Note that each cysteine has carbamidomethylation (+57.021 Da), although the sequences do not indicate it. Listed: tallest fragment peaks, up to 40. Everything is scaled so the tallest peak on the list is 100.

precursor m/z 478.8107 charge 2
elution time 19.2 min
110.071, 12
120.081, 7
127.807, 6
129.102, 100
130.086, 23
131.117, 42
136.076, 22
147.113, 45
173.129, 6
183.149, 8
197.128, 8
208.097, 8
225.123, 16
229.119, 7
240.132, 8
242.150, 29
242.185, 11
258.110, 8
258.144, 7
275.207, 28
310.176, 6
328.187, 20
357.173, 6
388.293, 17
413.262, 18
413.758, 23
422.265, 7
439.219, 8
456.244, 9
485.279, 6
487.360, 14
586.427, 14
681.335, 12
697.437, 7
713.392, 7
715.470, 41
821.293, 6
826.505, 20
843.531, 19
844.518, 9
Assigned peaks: {"y1-H2O": 129.102, "y1-NH3": 130.086, "y1": 147.113, "b2-NH3": 225.123, "internal EV": 229.119, "b2": 242.150, "internal IK": 242.185, "internal QE": 258.110, "y2": 275.207, "internal EVV-H2O": 310.176, "internal EVV": 328.187, "y3": 388.293, "y7-H2O(2+)": 413.262, "y7-NH3(2+)": 413.758, "y7(2+)": 422.265, "internal QEVV": 456.244, "y4": 487.360, "y5": 586.427, "y6": 715.470, "y7-NH3": 826.505, "y7": 843.531}
Proposed sequence: IQEVVIKK (very high)
PTMs: none | Molecular formula: C44H81N11O12 | Monoisotopic mass: 955.6066 Da | Precursor mass error: +0.2 ppm | Explained intensity: 71% | Backbone bonds with an ion: 7 of 7 | Measured neutral mass: 955.607 Da

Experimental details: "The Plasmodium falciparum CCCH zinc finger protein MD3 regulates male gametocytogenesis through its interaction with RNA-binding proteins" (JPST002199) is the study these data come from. Sample conditions: organism: Plasmodium falciparum. The protein sample was treated with trypsin for digestion. Fragmentation mode: HCD.